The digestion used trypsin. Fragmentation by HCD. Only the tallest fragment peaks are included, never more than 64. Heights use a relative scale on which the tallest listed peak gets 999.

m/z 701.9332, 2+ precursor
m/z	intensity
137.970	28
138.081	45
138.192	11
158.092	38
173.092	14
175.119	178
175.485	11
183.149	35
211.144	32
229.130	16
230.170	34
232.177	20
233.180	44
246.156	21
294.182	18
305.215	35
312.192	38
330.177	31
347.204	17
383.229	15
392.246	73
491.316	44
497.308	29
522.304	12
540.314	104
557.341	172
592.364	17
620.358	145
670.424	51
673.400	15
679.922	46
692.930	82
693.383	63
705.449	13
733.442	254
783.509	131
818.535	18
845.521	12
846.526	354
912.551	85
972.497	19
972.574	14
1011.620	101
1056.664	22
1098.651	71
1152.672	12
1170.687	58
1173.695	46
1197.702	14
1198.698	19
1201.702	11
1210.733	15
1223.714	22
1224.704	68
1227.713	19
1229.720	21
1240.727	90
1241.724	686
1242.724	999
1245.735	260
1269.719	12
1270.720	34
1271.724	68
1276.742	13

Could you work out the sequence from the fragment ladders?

The neutral mass is 1401.852 Da for the 2+ precursor at m/z 701.9332.

The y series is read from the C-terminus and starts from water plus a proton (19.018):
y1 175.119: +156.101 = R
y2 246.156: +71.037 = A
y3 347.204: +101.048 = T
y5 557.341: +210.137 = a gap that fits L/I + P (order open)
y6 670.424: +113.083 = L/I
y7 783.509: +113.085 = L/I
y8 912.551: +129.042 = E
y9 1011.620: +99.069 = V
The gap from the last y ion to the whole peptide (MH+) is 391.24, which corresponds to S with the terminal +304.21

From the N-terminus, the b series, with one proton (1.007) as its origin:
b1 392.246: +391.239 = S with the terminal +304.21
b2 491.316: +99.070 = V
b3 620.358: +129.042 = E
b4 733.442: +113.084 = L/I
b5 846.526: +113.084 = L/I
b7 1056.664: +210.138 = a gap that fits L/I + P (order open)
The whole peptide (MH+ - H2O) lies 328.18 above the last b ion, matching unidentified residues

From these steps alone: (tmtpro)-SVELL[gap 210.138]TAR. L = Leu or Ile.

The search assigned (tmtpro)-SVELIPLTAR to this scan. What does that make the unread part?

The gap of 210.138 is PL, calculated 210.137.
The whole peptide comes to 1401.852 Da, against 1401.852 measured.

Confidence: very high, 99%
Peak assignments: 158.092: y1-NH3+, 175.119: y1+, 229.130: y2-NH3+, 246.156: y2+, 294.182: PLT-H2O internal, 305.215: tag ion, 312.192: PLT internal, 330.177: y3-NH3+, 347.204: y3+, 383.229: PLTA internal, 392.246: b1+, 491.316: b2+, 497.308: y9-H2O++, 540.314: y5-NH3+, 557.341: y5+, 592.364: a3+, 620.358: b3+, 670.424: y6+, 692.930: parent-H2O++, 705.449: a4+, 733.442: b4+, 783.509: y7+, 818.535: a5+, 846.526: b5+, 912.551: y8+, 1011.620: y9+, 1056.664: b7+, 1210.733: b9-H2O+